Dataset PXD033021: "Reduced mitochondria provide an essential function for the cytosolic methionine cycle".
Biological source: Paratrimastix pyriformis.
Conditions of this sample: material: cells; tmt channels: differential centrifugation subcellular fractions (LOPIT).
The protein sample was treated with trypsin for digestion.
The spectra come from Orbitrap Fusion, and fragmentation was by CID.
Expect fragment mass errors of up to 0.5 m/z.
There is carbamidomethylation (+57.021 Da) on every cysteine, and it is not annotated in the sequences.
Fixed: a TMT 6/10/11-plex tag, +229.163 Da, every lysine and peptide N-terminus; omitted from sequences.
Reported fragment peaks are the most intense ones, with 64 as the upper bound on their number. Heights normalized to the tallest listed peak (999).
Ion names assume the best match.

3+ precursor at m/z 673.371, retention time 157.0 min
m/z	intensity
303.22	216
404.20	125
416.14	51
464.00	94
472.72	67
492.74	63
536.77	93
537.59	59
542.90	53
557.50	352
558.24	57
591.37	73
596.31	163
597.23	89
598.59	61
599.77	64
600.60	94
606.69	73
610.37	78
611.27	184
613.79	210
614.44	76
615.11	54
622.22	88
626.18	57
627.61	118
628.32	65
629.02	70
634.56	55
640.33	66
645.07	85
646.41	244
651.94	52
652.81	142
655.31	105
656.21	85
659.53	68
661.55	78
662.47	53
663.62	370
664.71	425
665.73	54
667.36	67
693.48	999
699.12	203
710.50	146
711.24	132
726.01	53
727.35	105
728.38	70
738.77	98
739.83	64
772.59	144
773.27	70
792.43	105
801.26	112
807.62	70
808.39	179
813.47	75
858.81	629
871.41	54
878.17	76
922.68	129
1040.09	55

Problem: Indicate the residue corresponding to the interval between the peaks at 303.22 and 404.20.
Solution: The gap equals 100.98 and corresponds to threonine (T), which has a residue mass of 101.05.

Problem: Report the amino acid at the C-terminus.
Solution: Arginine, R.

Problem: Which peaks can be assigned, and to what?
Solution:
y3 303.22
y4 404.20
y6 622.22
y7 693.48
y8 792.43
b1 416.14
b6 871.41
b8++ 557.50
b9++ 613.79
b10++ 663.62
b11++ 699.12
b12++ 772.59
b13++ 808.39
b14++ 858.81
b16++ 922.68
b4-H2O 611.27

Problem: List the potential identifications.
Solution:
1) WVGGLELELVAM(ox)ATGAR (99%)

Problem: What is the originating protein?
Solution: T-complex protein 1 subunit epsilon (PAPYR_797, A0ABQ8UUH6), residues 324 to 340.

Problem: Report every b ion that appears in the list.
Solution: b1, b6, b8, b9, b10, b11, b12, b13, b14 and b16.

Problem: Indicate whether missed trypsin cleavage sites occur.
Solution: No missed sites.